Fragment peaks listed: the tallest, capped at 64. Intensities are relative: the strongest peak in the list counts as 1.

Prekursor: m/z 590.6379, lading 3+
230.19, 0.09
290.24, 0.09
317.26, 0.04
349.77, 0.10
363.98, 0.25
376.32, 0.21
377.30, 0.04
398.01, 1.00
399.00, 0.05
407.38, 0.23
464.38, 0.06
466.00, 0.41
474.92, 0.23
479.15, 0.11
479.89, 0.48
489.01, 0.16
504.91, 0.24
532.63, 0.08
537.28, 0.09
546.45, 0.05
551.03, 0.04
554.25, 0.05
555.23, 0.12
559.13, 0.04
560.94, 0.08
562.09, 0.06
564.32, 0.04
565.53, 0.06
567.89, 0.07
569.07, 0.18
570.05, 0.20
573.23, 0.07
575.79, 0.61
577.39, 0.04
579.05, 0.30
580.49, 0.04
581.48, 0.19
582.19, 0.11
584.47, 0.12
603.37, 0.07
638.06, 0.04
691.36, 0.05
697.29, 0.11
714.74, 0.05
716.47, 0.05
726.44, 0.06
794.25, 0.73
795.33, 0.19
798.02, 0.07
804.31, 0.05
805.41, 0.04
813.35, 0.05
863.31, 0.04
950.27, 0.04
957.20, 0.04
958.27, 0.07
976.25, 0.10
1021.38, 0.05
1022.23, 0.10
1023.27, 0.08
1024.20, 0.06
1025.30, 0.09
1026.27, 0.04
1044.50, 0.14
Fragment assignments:
y5 697.29
y6 794.25
y6++ 398.01
y7 957.20
y7++ 479.15
y8 1044.50
b2 466.00
b3 579.05
b3++ 290.24
b4 726.44
b5 813.35
b5++ 407.38
b6 976.25
b6++ 489.01
b6-H2O++ 479.89
b7++ or y4 537.28
prec-H2O+++ 584.47
Match: [+229.1629]-VHLFSYPC[+57.0215]SQFR
Confidence in the match: near certain
Also possible: nothing close
Molecular formula: C79[13C]4H121N20[15N]O20S; Error: -0.2 ppm; Intensity explained: 48%; Species: Homo sapiens; Measured neutral mass: 1768.892 Da

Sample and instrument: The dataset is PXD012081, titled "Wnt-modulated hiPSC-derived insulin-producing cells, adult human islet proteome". Source species: Homo sapiens. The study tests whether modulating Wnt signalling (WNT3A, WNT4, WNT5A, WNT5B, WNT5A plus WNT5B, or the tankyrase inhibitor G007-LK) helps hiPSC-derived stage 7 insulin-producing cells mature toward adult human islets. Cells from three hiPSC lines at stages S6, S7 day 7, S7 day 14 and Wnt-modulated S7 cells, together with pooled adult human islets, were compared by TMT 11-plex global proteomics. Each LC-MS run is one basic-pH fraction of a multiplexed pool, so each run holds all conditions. Conditions of this sample: run type: fraction series; material: hiPSC-derived pancreatic endocrine cells and adult pancreatic islets (mixed in TMT pool); extract: basic pH reversed-phase peptide fraction. Digestion: trypsin. Instrument and fragmentation method: Orbitrap Fusion, CID. MS2 resolution: low (0.5 m/z tolerance).